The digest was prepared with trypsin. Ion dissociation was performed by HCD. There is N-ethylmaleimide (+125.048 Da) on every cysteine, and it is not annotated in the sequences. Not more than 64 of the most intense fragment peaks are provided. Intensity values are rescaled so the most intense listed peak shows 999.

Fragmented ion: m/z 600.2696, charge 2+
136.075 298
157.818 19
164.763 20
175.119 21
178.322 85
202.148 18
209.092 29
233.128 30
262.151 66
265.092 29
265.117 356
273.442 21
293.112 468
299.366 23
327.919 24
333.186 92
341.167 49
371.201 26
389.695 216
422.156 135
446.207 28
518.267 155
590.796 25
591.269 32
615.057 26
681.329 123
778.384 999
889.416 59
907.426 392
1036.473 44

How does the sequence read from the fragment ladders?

Converting the precursor at m/z 600.2696 (2+) to neutral mass gives 1198.525 Da.

The y-ion series, read from the C-terminus, with a start of 19.018 (water plus a proton):
y1 175.119: +156.101 = R
y2 262.151: +87.032 = S
y3 333.186: +71.035 = A
y5 518.267: +185.081 = possibly A + N, or G + Q (order not shown)
y6 681.329: +163.062 = Y
y7 778.384: +97.055 = P
y8 907.426: +129.042 = E
y9 1036.473: +129.047 = E
From: last y ion; to: whole peptide (MH+); difference: 163.06 = Y

Take a proton (1.007) as the start and read the b series from the N-terminus:
b2 293.112: +292.105 = possibly E + Y (order not shown)
b3 422.156: +129.044 = E

Together the steps give YEEPY<gap 185.081>ASR, with each open stretch written as its mass.

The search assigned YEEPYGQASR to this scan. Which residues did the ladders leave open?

GQ weighs 185.080, for the gap of 185.081.
Calculated mass 1198.525 Da; observed 1198.525 Da.

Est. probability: 99%
Identified fragments: 136.075 imm(Y), 175.119 y1, 262.151 y2, 265.117 a2, 293.112 b2, 333.186 y3, 341.167 y6²⁺, 389.695 y7²⁺, 422.156 b3, 518.267 y5, 591.269 precursor-H2O²⁺, 681.329 y6, 778.384 y7, 889.416 y8-H2O, 907.426 y8, 1036.473 y9